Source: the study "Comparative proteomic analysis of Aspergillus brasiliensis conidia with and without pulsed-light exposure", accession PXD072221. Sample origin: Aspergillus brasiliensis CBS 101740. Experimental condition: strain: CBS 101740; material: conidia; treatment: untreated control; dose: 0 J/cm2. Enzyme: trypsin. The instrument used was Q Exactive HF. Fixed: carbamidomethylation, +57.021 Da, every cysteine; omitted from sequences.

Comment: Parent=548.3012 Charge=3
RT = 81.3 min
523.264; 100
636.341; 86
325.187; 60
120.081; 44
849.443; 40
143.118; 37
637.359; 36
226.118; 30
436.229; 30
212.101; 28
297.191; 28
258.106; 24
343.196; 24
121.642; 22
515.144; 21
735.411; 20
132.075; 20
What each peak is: 436.23 (y4); 523.26 (y5 +S); 636.34 (y6 +I); 735.41 (y7 +V); 849.44 (y8 +N); 258.11 (b3 +EAG); 226.12 (internal-PAG); 325.19 (internal-PAGV); 120.08 (imm. F)
Possible sequences:
- EAGIPAGVVNVISGFGR (90%)
Modified residues: none; Molecular formula: C73H119N21O22; Theoretical neutral mass: 1641.8839 Da; Intensity explained: 67%; Backbone bonds with an ion: 6 of 16; Protein: Aldehyde dehydrogenase (ASPBRDRAFT_194438, A0A1L9UPC5); Organism: Aspergillus brasiliensis; Order not shown by the fragments: E1-G3, I4-V9, G14-R17